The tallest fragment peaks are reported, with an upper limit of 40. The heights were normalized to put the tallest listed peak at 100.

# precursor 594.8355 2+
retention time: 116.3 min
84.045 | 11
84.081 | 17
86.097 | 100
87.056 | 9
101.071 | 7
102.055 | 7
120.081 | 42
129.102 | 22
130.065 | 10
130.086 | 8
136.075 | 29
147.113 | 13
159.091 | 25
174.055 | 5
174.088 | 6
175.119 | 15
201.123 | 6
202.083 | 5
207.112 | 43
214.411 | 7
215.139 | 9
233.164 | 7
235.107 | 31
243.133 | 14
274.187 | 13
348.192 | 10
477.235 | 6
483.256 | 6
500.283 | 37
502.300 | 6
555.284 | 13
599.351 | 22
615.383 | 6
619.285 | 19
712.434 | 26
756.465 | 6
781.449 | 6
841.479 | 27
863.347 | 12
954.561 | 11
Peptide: SFLELVPEVR (very high)
PTMs: none
Formula: C55H89N13O16
Theoretical neutral mass: 1187.6550 Da
Error: +1.2 ppm
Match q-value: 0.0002
Explained peaks: 175.119 y1; 274.187 y2; 500.283 y4; 599.351 y5; 712.434 y6; 841.479 y7; 954.561 y8; 235.107 b2; 348.192 b3; 477.235 b4; 483.256 y4-NH3; 207.112 a2; 215.139 LE-CO internal; 243.133 LE internal; 84.045 E-H2O immonium; 86.097 L/I immonium; 102.055 E immonium; 120.081 F immonium

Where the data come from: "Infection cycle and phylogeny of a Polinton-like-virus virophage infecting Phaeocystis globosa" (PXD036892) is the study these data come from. Recorded for this sample: method: Q Exactive HF. The proteins had been digested by trypsin. Method used for fragmentation: HCD.